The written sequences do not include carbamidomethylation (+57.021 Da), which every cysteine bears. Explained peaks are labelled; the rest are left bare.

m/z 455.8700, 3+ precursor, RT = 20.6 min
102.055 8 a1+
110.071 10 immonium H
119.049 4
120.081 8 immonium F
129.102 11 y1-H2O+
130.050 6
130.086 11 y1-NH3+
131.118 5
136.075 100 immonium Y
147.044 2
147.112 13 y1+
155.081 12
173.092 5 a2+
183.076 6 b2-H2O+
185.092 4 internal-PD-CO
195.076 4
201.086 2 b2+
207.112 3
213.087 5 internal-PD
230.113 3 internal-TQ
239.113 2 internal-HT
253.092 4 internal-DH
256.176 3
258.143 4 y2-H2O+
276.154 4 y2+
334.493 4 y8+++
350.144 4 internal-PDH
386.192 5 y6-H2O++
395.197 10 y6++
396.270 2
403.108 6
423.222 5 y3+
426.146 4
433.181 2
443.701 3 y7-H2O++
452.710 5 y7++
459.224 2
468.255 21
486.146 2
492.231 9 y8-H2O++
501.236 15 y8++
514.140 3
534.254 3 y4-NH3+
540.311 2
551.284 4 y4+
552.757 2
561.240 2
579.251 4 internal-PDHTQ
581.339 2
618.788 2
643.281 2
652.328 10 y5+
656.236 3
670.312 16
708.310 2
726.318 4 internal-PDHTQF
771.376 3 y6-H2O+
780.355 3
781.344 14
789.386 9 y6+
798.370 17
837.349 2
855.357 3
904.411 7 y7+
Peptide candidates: {"EAYPDHTQFEK with an M+1 precursor": "90%"}
Species: Homo sapiens

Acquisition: Taxon: Homo sapiens. Enzyme: trypsin. Ion dissociation was performed by HCD.